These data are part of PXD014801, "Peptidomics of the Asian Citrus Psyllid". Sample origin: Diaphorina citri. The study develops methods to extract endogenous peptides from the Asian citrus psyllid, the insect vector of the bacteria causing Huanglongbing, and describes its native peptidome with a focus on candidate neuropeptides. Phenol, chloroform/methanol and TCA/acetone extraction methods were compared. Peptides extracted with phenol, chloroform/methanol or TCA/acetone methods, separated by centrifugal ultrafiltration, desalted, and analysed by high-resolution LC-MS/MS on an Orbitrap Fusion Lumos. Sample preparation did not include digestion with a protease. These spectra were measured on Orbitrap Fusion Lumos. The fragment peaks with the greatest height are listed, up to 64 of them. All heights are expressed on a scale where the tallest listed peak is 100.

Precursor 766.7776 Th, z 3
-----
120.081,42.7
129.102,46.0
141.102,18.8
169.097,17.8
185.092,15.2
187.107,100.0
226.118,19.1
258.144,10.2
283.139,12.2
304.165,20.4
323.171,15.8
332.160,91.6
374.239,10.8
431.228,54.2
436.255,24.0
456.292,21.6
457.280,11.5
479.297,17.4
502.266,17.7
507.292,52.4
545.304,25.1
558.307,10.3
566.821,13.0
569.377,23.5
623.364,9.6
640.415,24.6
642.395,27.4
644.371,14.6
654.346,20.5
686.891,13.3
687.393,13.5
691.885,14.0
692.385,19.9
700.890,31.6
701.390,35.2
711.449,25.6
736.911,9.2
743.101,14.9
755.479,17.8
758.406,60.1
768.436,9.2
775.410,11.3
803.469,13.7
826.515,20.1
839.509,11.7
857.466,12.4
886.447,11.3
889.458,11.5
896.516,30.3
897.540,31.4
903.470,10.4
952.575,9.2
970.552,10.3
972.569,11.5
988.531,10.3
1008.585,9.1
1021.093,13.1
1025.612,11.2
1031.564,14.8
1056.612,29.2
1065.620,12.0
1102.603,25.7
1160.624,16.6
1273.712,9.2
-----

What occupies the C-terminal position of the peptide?
Residue: alanine (A).

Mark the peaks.
y2 +PA = 187.107, y3 +A = 258.144, y5 +KA = 457.280, y7 +GK = 642.395, y8 +L = 755.479, y9 +A = 826.515, y10 +A = 897.540, y11 +Q = 1025.612, y18^2+ = 896.516, y22^2+ = 1065.620, y23^3+ +P = 743.101, b2 +AP = 169.097, b3 +G = 226.118, b4 +P = 323.171, b6 +AL = 507.292, b12 = 1160.624, b13 +L = 1273.712, b14^2+ +Q = 701.390, b15^2+ +A = 736.911, b21^2+ = 1021.093, b22^2+ +A = 1056.612, y11-17 = 1008.585, b14-18^2+ = 692.385, a2 = 141.102, a6 = 479.297, internal PGPAL = 436.255, internal PKEDAL = 654.346

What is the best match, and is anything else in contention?
APGPALPKEDALLQAALGKKAAPA (0.98)